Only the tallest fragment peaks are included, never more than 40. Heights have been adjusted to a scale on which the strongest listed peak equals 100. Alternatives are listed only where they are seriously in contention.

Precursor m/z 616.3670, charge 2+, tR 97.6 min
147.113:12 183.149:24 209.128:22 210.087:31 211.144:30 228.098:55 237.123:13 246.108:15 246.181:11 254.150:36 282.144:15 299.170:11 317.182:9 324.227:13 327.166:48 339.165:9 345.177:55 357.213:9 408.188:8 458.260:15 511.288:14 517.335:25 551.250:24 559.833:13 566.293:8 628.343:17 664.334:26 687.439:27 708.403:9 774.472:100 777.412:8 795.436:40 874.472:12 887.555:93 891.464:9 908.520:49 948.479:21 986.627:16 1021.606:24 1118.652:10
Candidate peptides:
1) (+43.01)-TTVISAVGTIVK (99%)
Modifications: carbamylation on the N-terminus
Molecular formula: C54H98N14O18
Theoretical neutral mass: 1230.7184 Da
Matched intensity: 49%
Cleavages seen: 7 of 11
Organism: Homo sapiens
Precursor neutral mass: 1230.719 Da
Residues whose order the peaks leave open: T1-T2, A6-V7, G8-I10
Assignments: 147.113: y1+ +K, 246.181: y2+ +V, 517.335: y5+ +GTI, 687.439: y7+ +AV, 774.472: y8+ +S, 887.555: y9+ +I, 986.627: y10+ +V, 246.108: b2+ +(+43.01)-TT, 345.177: b3+ +V, 458.260: b4+ +I, 228.098: b2-H2O+, 327.166: b3-H2O+, 317.182: a3+

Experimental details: This one is from Homo sapiens. Conditions of this sample: strain: NB4; material: cells; medium: RPMI-1640; method: label-free nanoLC-MS/MS, Q Exactive, Top10 HCD. Enzymatic digestion was performed using trypsin. Fragment ions were generated by HCD.